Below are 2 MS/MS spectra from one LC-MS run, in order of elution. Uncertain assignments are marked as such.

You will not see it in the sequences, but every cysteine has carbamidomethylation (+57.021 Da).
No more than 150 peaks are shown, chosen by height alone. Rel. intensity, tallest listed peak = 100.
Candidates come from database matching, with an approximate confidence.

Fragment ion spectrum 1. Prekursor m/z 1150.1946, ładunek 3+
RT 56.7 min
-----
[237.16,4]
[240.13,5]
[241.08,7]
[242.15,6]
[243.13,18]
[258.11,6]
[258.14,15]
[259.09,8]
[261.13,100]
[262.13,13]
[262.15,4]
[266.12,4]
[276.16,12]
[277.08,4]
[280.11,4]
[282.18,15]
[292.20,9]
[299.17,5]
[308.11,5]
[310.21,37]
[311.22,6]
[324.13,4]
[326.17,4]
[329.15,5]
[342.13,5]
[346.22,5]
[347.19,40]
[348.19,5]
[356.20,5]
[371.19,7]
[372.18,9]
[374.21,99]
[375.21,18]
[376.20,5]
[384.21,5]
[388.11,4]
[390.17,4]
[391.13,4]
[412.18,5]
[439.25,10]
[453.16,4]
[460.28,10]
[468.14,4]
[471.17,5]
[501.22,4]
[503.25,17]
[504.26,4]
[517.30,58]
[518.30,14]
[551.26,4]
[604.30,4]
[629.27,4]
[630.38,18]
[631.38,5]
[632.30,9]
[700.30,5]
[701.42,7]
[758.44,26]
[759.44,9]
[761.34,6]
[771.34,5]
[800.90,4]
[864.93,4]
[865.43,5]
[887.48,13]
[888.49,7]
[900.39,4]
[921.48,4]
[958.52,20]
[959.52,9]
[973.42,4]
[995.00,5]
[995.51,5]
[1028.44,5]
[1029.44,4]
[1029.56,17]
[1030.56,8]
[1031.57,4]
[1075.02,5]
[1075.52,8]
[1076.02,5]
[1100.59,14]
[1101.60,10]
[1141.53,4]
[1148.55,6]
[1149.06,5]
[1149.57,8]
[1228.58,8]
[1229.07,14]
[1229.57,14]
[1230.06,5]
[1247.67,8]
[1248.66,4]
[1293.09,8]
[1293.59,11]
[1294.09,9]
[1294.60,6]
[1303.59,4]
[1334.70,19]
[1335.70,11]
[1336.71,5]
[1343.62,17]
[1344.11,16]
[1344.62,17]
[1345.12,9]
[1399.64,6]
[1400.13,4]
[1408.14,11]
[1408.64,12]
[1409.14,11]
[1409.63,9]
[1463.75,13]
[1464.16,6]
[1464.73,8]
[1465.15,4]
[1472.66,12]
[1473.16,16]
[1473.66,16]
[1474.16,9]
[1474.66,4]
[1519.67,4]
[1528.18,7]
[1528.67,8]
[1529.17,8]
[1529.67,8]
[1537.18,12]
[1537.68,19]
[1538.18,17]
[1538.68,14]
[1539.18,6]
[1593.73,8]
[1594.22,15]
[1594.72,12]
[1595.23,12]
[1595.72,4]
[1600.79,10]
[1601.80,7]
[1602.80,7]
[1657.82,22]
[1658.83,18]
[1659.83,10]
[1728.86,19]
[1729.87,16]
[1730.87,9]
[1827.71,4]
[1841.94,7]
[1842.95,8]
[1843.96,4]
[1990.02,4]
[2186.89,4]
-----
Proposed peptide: M(+15.99)LLEEETECFCFLAGHESFAAAEGAIGIAEK via the M+2 peak
Match probability: 0.99
Formula: C150H228N36O51S3
Intensity explained: 89%
Stretches of unproven order: M1-L2, E30-K31
Peak labels: 276.16 y2; 347.19 y3; 460.28 y4; 517.30 y5; 630.38 y6; 701.42 y7; 758.44 y8; 887.48 y9; 958.52 y10; 1029.56 y11; 1100.59 y12; 1247.67 y13; 1334.70 y14; 1463.75 y15; 1600.79 y16; 800.90 y16(2+); 1657.82 y17; 1728.86 y18; 864.93 y18(2+); 1841.94 y19; 921.48 y19(2+); 995.00 y20(2+); 1075.02 y21(2+); 1148.55 y22(2+); 1228.58 y23(2+); 1293.09 y24(2+); 1343.62 y25(2+); 1408.14 y26(2+); 1472.66 y27(2+); 1537.18 y28(2+); 1593.73 y29(2+); 261.13 b2; 374.21 b3; 503.25 b4; 632.30 b5; 761.34 b6; 258.14 y2-H2O; 1464.16 y27-NH3(2+); 1528.18 y28-H2O(2+); 310.21 b3-CH4SO; 356.20 b3-H2O; 439.25 b4-CH4SO; 973.42 b8-H2O; 346.22 a3; 604.30 a5; 241.08 int. EE-H2O; 242.15 int. LAG; 243.13 int. LE; 258.11 int. AEG; 259.09 int. EE; 266.12 int. AGH; 280.11 int. CF-CO; 299.17 int. GAIG; 308.11 int. CF; 329.15 int. AAEG; 371.19 int. EGAI; 372.18 int. LEE; 391.13 int. TEC; 468.14 int. CFC; 501.22 int. LEEE; 262.13 b2+i; 311.22 b3-CH4SO+i; 348.19 y3+i; 375.21 b3+i; 504.26 b4+i; 518.30 y5+i; 631.38 y6+i; 759.44 y8+i; 865.43 y18(2+)+i; 888.49 y9+i; 959.52 y10+i; 995.51 y20(2+)+i; 1030.56 y11+i; 1031.57 y11+2i; 1075.52 y21(2+)+i; 1076.02 y21(2+)+2i; 1101.60 y12+i; 1149.06 y22(2+)+i; 1149.57 y22(2+)+2i; 1229.07 y23(2+)+i; 1229.57 y23(2+)+2i; 1230.06 y23(2+)+3i; 1248.66 y13+i; 1293.59 y24(2+)+i; 1294.09 y24(2+)+2i; 1294.60 y24(2+)+3i; 1335.70 y14+i; 1336.71 y14+2i; 1344.11 y25(2+)+i; 1344.62 y25(2+)+2i; 1345.12 y25(2+)+3i; 1408.64 y26(2+)+i; 1409.14 y26(2+)+2i; 1409.63 y26(2+)+3i; 1473.16 y27(2+)+i; 1473.66 y27(2+)+2i; 1474.16 y27(2+)+3i; 1528.67 y28-H2O(2+)+i; 1529.17 y28-H2O(2+)+2i; 1529.67 y28-H2O(2+)+3i; 1537.68 y28(2+)+i; 1538.18 y28(2+)+2i; 1538.68 y28(2+)+3i; 1594.22 y29(2+)+i; 1594.72 y29(2+)+2i; 1595.23 y29(2+)+3i; 1601.80 y16+i; 1602.80 y16+2i; 1658.83 y17+i; 1659.83 y17+2i; 1729.87 y18+i; 1730.87 y18+2i; 1842.95 y19+i; 1843.96 y19+2i

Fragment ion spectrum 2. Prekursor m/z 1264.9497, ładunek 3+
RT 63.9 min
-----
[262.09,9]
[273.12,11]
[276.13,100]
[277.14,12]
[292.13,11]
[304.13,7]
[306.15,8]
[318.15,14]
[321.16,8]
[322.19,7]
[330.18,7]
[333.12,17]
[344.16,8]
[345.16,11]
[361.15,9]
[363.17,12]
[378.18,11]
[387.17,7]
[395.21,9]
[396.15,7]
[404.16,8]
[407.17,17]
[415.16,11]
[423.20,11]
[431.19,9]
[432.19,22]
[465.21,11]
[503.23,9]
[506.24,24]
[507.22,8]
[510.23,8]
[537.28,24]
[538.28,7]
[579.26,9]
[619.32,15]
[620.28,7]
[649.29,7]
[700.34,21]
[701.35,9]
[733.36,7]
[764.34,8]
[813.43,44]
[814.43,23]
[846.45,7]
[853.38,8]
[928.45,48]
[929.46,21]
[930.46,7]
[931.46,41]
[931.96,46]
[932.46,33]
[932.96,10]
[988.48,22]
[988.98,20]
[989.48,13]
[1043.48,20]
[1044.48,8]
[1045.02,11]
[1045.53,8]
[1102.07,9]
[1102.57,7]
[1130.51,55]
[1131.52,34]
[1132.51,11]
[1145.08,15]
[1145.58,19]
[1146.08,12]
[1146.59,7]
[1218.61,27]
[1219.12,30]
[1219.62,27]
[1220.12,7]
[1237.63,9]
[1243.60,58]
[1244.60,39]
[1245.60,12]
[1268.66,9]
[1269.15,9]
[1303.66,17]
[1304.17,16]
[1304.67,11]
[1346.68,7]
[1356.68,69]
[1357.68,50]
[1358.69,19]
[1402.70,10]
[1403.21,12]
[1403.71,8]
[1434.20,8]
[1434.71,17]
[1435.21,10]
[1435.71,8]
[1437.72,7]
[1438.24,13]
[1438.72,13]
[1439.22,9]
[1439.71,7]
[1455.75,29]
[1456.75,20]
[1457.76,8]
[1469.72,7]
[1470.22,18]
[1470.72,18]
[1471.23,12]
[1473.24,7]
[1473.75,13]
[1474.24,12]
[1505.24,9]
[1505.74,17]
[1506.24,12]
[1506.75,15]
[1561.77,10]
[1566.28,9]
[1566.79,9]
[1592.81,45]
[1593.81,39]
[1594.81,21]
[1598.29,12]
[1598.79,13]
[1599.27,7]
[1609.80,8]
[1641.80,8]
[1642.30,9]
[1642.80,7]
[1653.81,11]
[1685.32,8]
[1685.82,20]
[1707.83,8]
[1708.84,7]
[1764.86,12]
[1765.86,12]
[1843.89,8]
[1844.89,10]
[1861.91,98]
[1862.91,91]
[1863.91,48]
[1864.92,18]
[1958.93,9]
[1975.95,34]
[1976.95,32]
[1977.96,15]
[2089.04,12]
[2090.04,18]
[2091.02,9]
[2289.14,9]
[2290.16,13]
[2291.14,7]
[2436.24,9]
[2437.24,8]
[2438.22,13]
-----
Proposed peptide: GFAFSSGQAAN(+0.98)M(+15.99)AVFSLLNPGDHVILSDDIYGGTFR via the M+1 peak
Match probability: 0.55
Other candidates: GFAFSSGQAANM(+15.99)AVFSLLNPGDHVILSDDIYGGTFR via the M+2 peak (confidence 0.35)
Either deamidation, or the instrument picked a heavier isotope.
Peak labels for the leading candidate: 322.19 y2; 537.28 y5; 700.34 y6; 813.43 y7; 928.45 y8; 1043.48 y9; 1130.51 y10; 1243.60 y11; 1356.68 y12; 1455.75 y13; 1592.81 y14; 1707.83 y15; 1764.86 y16; 1861.91 y17; 931.46 y17(2+); 1975.95 y18; 988.48 y18(2+); 2089.04 y19; 1045.02 y19(2+); 2289.14 y21; 1145.08 y21(2+); 2436.24 y22; 1218.61 y22(2+); 1303.66 y24(2+); 1470.22 y27(2+); 1641.80 y31(2+); 1245.60 y35(3+); 276.13 b3; 423.20 b4; 510.23 b5; 853.38 b9; 1437.72 y13-H2O; 1843.89 y17-H2O; 1958.93 y18-NH3; 1609.80 y31-CH4SO(2+); 579.26 b6-H2O; 764.34 b8-H2O; 395.21 a4; 273.12 int. SGQ; 306.15 int. AFS; 318.15 int. M(+15.99)AV; 344.16 int. SGQA; 363.17 int. GGTF; 407.17 int. PGDH; 506.24 int. PGDHV; 619.32 int. PGDHVI; 277.14 b3+i; 538.28 y5+i; 701.35 y6+i; 814.43 y7+i; 929.46 y8+i; 930.46 y8+2i; 931.96 y17(2+)+i; 932.46 y17(2+)+2i; 932.96 y17(2+)+3i; 988.98 y18(2+)+i; 989.48 y18(2+)+2i; 1044.48 y9+i; 1045.53 y19(2+)+i; 1131.52 y10+i; 1132.51 y10+2i; 1145.58 y21(2+)+i; 1146.08 y21(2+)+2i; 1146.59 y21(2+)+3i; 1219.12 y22(2+)+i; 1219.62 y22(2+)+2i; 1220.12 y22(2+)+3i; 1244.60 y11+i; 1304.17 y24(2+)+i; 1304.67 y24(2+)+2i; 1357.68 y12+i; 1358.69 y12+2i; 1438.72 y13-H2O+i; 1456.75 y13+i; 1457.76 y13+2i; 1470.72 y27(2+)+i; 1471.23 y27(2+)+2i; 1593.81 y14+i; 1594.81 y14+2i; 1642.30 y31(2+)+i; 1642.80 y31(2+)+2i; 1708.84 y15+i; 1765.86 y16+i; 1844.89 y17-H2O+i; 1862.91 y17+i; 1863.91 y17+2i; 1864.92 y17+3i; 1976.95 y18+i; 1977.96 y18+2i; 2090.04 y19+i; 2290.16 y21+i; 2291.14 y21+2i; 2437.24 y22+i

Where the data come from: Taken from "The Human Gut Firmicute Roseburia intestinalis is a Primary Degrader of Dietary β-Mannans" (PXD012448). Organism: Roseburia intestinalis L1-82. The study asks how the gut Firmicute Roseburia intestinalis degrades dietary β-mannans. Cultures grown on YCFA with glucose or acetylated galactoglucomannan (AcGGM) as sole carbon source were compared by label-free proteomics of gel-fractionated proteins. Conditions of this sample: strain: L1-82; genome: PRJNA30005; medium: YCFA with 0.5% glucose; time: mid-exponential phase. Proteolytic enzyme: trypsin. The spectra come from Q Exactive, and fragmentation was by HCD.